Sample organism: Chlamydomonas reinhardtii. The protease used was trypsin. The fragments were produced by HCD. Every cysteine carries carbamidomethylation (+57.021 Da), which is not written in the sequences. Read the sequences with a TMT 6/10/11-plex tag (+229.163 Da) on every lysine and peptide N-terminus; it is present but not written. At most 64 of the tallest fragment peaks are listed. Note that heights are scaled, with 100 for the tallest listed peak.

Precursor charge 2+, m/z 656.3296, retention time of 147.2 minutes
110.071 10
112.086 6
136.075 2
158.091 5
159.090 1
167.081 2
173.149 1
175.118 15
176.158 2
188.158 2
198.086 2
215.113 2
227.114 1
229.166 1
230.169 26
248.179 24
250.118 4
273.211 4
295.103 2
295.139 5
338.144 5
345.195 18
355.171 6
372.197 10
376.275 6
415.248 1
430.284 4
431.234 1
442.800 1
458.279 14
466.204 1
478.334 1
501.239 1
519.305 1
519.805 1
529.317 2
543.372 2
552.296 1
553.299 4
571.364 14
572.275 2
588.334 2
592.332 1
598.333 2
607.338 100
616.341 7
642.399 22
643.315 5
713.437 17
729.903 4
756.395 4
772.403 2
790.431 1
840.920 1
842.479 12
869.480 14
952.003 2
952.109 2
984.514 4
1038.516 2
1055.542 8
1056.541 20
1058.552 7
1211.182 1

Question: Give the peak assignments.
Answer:
mz,ion
175.118,y1 +R
345.195,b1 +D
458.279,b2 +L
571.364,b3 +L
642.399,b4 +A
713.437,b5 +A
842.479,b6 +E
158.091,y1-NH3
372.197,y3-H3PO4
501.239,y4-H3PO4
572.275,y5-H3PO4
643.315,y6-H3PO4
756.395,y7-H3PO4
869.480,y8-H3PO4
430.284,a2
543.372,a3
607.338,precursor-H3PO4^2
112.086,imm. R-NH3
230.169,intact tag

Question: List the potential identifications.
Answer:
1) DLLAAEQS(+79.97)R	99%

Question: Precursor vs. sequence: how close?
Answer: Theoretical m/z 656.3290; mass error +0.9 ppm.

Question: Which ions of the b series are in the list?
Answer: b1, b2, b3, b4, b5 and b6.

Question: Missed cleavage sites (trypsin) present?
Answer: No missed sites.